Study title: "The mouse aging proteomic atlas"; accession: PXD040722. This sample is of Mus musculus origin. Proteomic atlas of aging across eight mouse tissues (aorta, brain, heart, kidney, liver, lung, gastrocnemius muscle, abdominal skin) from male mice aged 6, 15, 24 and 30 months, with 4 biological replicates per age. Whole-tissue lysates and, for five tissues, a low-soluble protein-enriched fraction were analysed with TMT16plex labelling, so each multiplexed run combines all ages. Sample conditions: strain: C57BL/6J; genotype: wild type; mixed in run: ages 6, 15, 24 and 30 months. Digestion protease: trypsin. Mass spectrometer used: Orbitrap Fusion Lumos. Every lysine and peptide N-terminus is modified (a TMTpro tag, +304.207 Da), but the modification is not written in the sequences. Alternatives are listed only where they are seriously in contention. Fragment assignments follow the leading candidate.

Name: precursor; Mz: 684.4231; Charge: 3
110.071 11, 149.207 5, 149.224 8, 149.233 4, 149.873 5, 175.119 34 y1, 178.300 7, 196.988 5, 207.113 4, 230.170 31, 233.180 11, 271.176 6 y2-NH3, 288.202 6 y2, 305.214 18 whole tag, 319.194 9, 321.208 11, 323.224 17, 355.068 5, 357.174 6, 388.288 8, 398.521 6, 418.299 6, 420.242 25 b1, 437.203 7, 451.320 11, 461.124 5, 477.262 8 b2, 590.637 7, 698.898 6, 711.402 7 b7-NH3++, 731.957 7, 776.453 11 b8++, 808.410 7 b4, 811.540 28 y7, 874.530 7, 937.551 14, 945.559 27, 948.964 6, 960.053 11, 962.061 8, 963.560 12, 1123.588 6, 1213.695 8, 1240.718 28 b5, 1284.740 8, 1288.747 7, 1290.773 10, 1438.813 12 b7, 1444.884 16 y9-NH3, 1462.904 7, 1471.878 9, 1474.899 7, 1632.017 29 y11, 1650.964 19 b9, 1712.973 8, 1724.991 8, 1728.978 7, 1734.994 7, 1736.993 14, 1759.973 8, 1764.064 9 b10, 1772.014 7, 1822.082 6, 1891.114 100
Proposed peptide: DGIW[Dioxidation]KPTLVILR
Estimated confidence: probable
Molecular formula: C83[13C]14H161N19[15N]4O24
Share of listed intensity explained: 34%
Cleavages seen: 9 of 11
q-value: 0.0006
Precursor neutral mass: 2050.247 Da
Order not shown by the fragments: I3-W4, P6-T7